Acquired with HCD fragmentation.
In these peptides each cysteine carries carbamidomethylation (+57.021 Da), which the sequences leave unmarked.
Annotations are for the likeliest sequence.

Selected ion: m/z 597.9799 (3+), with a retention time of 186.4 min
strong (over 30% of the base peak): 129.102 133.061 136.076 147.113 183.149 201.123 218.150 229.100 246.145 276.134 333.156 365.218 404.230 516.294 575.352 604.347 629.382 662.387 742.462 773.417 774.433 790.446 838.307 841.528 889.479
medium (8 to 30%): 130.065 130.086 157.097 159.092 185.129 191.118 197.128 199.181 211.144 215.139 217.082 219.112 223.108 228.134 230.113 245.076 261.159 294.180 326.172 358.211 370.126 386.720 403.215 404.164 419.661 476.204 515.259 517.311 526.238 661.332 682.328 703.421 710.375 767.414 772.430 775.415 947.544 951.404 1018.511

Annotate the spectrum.
y1: 147.113
y2: 218.150
y3: 404.230
y4: 517.311
y5: 604.347
y6: 703.421
y8: 889.479
y9: 1018.511
b2: 219.112
b3: 333.156
b6: 661.332
y1-H2O: 129.102
y1-NH3: 130.086
y2-NH3: 201.123
b5-H2O: 515.259
a2: 191.118
imm W: 159.092

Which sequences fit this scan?
FANVTQIEDAVSLWAK - 99%

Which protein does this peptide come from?
Splicing factor 3A subunit 3 (SF3A3, Q12874), residues 446 to 461.

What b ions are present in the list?
b2, b3 and b6.

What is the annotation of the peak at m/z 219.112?
Peak m/z 219.112 -> b2: the first 2 residues (FA), charge 1+.